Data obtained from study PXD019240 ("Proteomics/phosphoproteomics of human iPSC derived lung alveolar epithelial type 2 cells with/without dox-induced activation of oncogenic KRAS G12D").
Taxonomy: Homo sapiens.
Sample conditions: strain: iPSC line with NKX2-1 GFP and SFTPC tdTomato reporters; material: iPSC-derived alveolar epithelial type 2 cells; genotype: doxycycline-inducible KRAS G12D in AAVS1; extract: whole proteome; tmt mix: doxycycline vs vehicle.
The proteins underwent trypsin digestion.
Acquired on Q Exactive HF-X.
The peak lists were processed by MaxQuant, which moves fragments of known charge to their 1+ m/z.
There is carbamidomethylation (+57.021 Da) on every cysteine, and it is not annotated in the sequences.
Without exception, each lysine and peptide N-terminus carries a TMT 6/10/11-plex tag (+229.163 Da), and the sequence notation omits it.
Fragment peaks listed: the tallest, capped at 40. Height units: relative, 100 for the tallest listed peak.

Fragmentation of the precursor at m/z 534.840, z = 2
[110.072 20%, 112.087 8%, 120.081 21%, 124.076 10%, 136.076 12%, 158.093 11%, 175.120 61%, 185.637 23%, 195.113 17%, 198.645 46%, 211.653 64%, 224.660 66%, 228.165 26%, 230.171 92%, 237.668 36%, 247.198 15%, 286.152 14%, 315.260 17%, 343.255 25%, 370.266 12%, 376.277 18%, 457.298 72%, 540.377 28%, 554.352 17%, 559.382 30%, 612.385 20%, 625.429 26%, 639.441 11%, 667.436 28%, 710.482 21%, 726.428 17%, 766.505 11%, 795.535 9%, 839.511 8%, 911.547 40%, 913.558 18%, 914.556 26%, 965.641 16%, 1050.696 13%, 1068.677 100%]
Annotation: 175.120 (y1), 612.385 (y5), 726.428 (y6), 343.255 (b1), 457.298 (b2), 554.352 (b3), 667.436 (b4), 766.505 (b5), 158.093 (y1-NH3), 286.152 (y2-NH3), 315.260 (a1), 639.441 (a4), 1068.677 (precursor), 112.087 (imm R-NH3), 230.171 (intact tag)
Rank 1: LNPLVQR
ID confidence: high, 99%
Close rivals: -
Elemental formula: C45[13C]4H86N13[15N]O12; Calculated mass: 1067.6654 Da; Explained intensity: 45%; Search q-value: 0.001; Source protein: Protein FAM83H (FAM83H, Q6ZRV2); Position in protein: 672-678; Species: Homo sapiens; Precursor neutral mass: 1067.665 Da; Residues whose order the peaks leave open: none